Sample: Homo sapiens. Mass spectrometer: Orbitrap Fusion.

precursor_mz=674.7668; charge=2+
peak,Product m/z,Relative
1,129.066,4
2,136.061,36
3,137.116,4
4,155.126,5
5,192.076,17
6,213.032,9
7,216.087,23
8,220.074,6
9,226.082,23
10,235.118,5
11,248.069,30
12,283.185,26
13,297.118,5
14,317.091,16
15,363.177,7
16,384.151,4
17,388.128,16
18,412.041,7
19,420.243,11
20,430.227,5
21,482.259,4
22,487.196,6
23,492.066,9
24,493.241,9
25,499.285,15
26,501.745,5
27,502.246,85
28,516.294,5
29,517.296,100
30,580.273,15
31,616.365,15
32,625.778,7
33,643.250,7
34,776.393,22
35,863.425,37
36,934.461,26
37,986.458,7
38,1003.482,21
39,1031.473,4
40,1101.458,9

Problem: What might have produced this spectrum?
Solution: SC(cam)S(ph)ASC(cam)VPHGAK(+8) [confident, 99%]

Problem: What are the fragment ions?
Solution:
  129.066 int. GA
  137.116 y1-H2O
  155.126 y1
  220.074 a2
  235.118 int. PH
  248.069 b2
  283.185 y3
  317.091 b3-H3PO4
  363.177 int. PHGA
  388.128 b4-H3PO4
  420.243 y4
  502.246 y10-H3PO4 2+
  517.296 y5
  616.365 y6
  625.778 precursor-H3PO4 2+
  776.393 y7
  863.425 y8
  934.461 y9
  1003.482 y10-H3PO4
  1101.458 y10